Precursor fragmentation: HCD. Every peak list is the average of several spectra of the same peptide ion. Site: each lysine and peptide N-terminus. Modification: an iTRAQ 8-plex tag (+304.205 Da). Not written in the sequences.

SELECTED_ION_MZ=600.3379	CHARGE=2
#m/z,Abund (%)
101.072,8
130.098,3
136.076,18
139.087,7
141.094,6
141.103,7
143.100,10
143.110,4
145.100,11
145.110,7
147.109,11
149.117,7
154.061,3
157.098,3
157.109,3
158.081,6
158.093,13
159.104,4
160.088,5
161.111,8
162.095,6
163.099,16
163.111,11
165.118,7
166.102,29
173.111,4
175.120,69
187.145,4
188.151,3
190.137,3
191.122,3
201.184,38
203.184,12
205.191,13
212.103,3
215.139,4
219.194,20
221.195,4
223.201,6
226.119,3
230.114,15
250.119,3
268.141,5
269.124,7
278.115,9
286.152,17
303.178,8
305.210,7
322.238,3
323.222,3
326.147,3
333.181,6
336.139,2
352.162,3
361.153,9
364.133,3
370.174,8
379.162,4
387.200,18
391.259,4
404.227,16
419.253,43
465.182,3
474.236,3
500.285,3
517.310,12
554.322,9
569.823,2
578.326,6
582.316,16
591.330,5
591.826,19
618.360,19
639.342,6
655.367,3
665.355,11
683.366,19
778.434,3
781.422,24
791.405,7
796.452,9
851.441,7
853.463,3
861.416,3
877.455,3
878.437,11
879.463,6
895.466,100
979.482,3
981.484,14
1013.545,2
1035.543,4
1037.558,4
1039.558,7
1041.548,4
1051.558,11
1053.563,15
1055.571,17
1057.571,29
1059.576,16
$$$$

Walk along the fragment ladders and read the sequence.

The neutral mass of the precursor (m/z 600.3379, 2+) is 1198.661 Da.

y ladder, read from the C-terminal end, beginning with water plus a proton (19.018):
y1 175.120: +156.102 = R
y2 303.178: +128.058 = Q
y3 404.227: +101.049 = T
y4 517.310: +113.083 = L/I
y5 618.360: +101.050 = T
y6 781.422: +163.062 = Y
Interval from the last y ion to the full peptide (MH+): 418.25 = N with the terminal +304.21

b ladder as read from the N-terminus, with a proton (1.007) as the base:
b1 419.253: +418.246 = N with the terminal +304.21
b2 582.316: +163.063 = Y
b3 683.366: +101.050 = T
b4 796.452: +113.086 = L/I
Beyond the last b ion, up to the whole peptide (MH+, less water): 385.21 = an unresolved gap

This spectrum was matched to NYTITQR, which has a computed mass of 1198.661 Da. The ladders do not distinguish L from I.

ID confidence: 99%
Identified fragments:
175.120 → y1 +R
303.178 → y2 +Q
404.227 → y3 +T
517.310 → y4 +I
618.360 → y5 +T
781.422 → y6 +Y
419.253 → b1 +N
582.316 → b2 +Y
683.366 → b3 +T
796.452 → b4 +I
157.109 → y1-H2O
158.093 → y1-NH3
286.152 → y2-NH3
387.200 → y3-NH3
500.285 → y4-NH3
665.355 → b3-H2O
778.434 → b4-H2O
391.259 → a1
554.322 → a2
655.367 → a3
591.330 → precursor-H2O++
591.826 → precursor-NH3++
101.072 → Q immonium
136.076 → Y immonium
305.210 → intact tag